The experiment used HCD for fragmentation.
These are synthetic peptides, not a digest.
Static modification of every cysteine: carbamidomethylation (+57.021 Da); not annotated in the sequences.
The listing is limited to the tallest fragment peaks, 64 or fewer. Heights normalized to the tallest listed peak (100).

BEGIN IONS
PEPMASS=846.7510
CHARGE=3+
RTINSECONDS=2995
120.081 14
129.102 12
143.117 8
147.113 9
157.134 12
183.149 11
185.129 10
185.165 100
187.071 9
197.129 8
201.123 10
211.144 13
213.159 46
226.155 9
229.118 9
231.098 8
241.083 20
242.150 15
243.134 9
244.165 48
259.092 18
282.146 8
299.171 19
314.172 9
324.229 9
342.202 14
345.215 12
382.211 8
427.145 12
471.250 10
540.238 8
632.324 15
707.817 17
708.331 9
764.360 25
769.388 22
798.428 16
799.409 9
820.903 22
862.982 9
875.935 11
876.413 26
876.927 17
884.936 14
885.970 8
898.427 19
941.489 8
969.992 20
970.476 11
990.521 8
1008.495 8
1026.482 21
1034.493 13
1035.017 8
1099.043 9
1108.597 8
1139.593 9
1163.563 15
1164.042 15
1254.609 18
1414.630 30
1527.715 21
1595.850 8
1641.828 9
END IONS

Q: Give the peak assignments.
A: 129.102: y1-H2O+ | 147.113: y1+ | 185.165: a2+ | 187.071: internal-EG | 201.123: internal-VE-CO | 213.159: b2+ | 226.155: y2-H2O+ | 229.118: internal-VE | 231.098: internal-EE-CO | 241.083: internal-EE-H2O | 242.150: internal-LQ | 244.165: y2+ | 259.092: internal-EE | 299.171: internal-GLQ | 342.202: b3+ | 345.215: y3+ | 471.250: b4+ | 632.324: y6+ | 707.817: y12++ | 764.360: y13++ | 769.388: y7+ | 820.903: y14++ | 875.935: y15-H2O++ | 876.413: y15-NH3++ | 884.936: y15++ | 898.427: y8+ | 941.489: y16++ | 969.992: y17++ | 1026.482: y9+ | 1034.493: y18++ | 1099.043: y19++ | 1163.563: y20++ | 1254.609: y11+ | 1414.630: y12+ | 1527.715: y13+

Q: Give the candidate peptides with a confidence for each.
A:
1. LVEEEGLQLLCDIQEHSEATPK: 0.99

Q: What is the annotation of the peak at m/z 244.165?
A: It is y2+ at m/z 244.165: the last 2 residues (PK), charge 1+.

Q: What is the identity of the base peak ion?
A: The peak at m/z 185.165 is the ion a2+, which here means the first 2 residues (LV), charge 1+, minus CO.

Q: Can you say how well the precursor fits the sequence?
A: The deviation from the calculated m/z of 846.7513 is -0.3 ppm.

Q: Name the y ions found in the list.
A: y1, y2, y3, y6, y7, y8, y9, y11, y12, y13, y14, y15, y16, y17, y18, y19 and y20.